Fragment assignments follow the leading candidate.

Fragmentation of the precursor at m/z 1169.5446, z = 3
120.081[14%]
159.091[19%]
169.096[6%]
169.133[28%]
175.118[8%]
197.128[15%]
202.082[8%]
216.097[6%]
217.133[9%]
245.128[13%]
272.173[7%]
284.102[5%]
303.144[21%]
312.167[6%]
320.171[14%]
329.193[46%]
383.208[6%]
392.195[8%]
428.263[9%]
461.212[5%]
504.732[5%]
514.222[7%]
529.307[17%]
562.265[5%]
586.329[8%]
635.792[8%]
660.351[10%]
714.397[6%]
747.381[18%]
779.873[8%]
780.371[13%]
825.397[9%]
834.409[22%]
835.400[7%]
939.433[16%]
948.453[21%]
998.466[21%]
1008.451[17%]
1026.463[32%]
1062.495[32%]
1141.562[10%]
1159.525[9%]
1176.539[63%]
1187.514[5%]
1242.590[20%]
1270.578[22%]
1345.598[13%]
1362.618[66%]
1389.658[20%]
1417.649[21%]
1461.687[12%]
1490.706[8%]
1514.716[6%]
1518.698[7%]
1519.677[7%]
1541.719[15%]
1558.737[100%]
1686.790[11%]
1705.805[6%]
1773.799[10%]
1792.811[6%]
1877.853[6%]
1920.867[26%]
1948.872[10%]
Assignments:
175.118 y1+
272.173 y2+
329.193 y3+
428.263 y4+
529.307 y5+
660.351 y6+
747.381 y7+
834.409 y8+
948.453 y9+
1062.495 y10+
1176.539 y11+
1362.618 y12+
1461.687 y13+
1558.737 y14+
779.873 y14++
1686.790 y16+
320.171 b2+
825.397 b7+
939.433 b8+
1026.463 b9+
562.265 b10++
1270.578 b11+
635.792 b11++
1417.649 b12+
1518.698 b13+
1877.853 b17+
1948.872 b18+
312.167 y3-NH3+
1159.525 y11-NH3+
1345.598 y12-NH3+
1541.719 y14-NH3+
835.400 y16-NH3++
303.144 b2-NH3+
461.212 b8-H2O++
1008.451 b9-H2O+
504.732 b9-H2O++
998.466 a9+
1242.590 a11+
1389.658 a12+
1490.706 a13+
169.096 int(PA)
169.133 int(PV-CO)
197.128 int(PV)
202.082 int(NS)
216.097 int(TN)
217.133 int(PF-CO)
245.128 int(PF)
383.208 int(PVW)
392.195 int(PFF)
120.081 imm. F
159.091 imm. W
780.371 y14++ isotope
Putative peptide: YRPASSYNSPFFTTNSGAPVWNNNSSMTVGPR
Conf.: 0.99
Precursor mass error: +0.3 ppm | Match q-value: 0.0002 | Order taken from the database: Y1-R2, P3-Y7, T14-S16

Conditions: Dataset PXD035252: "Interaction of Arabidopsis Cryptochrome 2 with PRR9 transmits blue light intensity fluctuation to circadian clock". The sample comes from Arabidopsis thaliana. The study asks how blue light intensity reaches the Arabidopsis circadian clock, showing that CRY2 binds the clock protein PRR9 and limits its phosphorylation. Immunoprecipitation-mass spectrometry of PRR9-GFP from blue-light-exposed transgenic seedlings, in biological replicates, was used to map in vivo PRR9 phosphorylation sites. Sample conditions: genotype: PRR9:PRR9-GFP transgenic; material: seedlings; treatment: blue light 40 µmol m-2 s-1; time: 5 h blue light from ZT0 (ZT5); medium: MS medium with 3% sucrose; extract: GFP-Trap immunoprecipitation of PRR9-GFP, on-bead trypsin digest. Protease used: trypsin. MS2 spectra: HCD, acquired on Orbitrap Fusion Lumos.